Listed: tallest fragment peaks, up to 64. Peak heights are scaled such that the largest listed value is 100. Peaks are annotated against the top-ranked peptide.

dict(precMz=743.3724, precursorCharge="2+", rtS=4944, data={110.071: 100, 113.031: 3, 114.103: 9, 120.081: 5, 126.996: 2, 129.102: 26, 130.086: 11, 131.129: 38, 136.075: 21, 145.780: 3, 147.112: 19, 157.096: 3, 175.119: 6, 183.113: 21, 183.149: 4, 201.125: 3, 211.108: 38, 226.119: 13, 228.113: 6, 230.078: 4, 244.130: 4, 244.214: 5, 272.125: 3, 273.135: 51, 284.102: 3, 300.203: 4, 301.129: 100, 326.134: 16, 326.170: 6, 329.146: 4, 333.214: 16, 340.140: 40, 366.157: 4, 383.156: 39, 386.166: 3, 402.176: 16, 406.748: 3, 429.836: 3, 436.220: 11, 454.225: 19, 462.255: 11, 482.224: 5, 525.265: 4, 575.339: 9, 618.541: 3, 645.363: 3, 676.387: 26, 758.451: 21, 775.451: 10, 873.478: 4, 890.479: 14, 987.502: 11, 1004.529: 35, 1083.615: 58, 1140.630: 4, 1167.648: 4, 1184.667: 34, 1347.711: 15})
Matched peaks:
y1 +K: 147.11
y3 +SV: 333.21
y4 +E: 462.26
y5 +L: 575.34
y6 +T: 676.39
y7 +V: 775.45
y8 +D: 890.48
y9 +N: 1004.53
b2 +[Gln->pyro-Glu]-QV: 211.11
b3 +D: 326.13
b4 +G: 383.16
b5 +V: 482.22
y1-18: 129.10
y1-17: 130.09
y9-17: 987.50
a2: 183.11
int. VDG: 272.13
int. VND: 329.15
int. DGVN: 386.17
Sequence: [Gln->pyro-Glu]-QVDGVNDVTLESVK (confident, 99%)
Mods: cyclisation to pyroglutamate on the N-terminus
Molecular formula: C63H104N16O25
Calculated mass: 1484.7359 Da
Precursor error: -3.8 ppm
Share of listed intensity explained: 33%
Bond coverage: 11 of 13
Species: Helicobacter pylori
Measured neutral mass: 1484.730 Da
Order not shown by the fragments: Q1-V2, S12-V13
Probable second peptide in the scan: HYTPLDIASQAIR/2 at m/z 742.90, with y1 175.12, b2 301.13, b3 402.18, y6 645.36, y7 758.45, y8 873.48, y10 1083.62, y11 1184.67

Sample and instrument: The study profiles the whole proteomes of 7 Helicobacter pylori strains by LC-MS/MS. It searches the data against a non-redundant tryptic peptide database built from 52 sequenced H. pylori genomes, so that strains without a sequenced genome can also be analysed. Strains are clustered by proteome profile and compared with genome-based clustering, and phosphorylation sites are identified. Sample details: organism: Helicobacter pylori. The peptides come from proteins digested with trypsin.